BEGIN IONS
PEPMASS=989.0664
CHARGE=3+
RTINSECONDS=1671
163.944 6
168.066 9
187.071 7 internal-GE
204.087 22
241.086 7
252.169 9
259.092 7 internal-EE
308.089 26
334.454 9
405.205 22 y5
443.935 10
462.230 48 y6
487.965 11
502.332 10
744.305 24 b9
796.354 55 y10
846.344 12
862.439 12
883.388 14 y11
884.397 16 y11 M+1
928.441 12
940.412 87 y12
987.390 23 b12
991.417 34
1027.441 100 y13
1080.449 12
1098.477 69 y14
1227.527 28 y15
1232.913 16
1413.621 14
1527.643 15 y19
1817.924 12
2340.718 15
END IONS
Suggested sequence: GSHGGGSGFGGESGGSYGGGEEASGSGGGYGGGSGK
Assignment confidence: very likely
PTMs: none | Elemental formula: C118H169N39O52 | Mass error: -0.2 ppm | Cleavages seen: 11 of 35 | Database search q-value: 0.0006 | Cleavage: one end was not made by the enzyme

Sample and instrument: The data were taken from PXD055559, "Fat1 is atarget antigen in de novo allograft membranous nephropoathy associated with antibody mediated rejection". The sample was prepared from Homo sapiens. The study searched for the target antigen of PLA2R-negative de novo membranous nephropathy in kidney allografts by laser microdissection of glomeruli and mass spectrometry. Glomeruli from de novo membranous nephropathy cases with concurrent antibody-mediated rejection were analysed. Experimental condition: material: kidney allograft glomeruli (laser-microdissected, FFPE). enzyme=trypsin. The spectra were recorded on Q Exactive.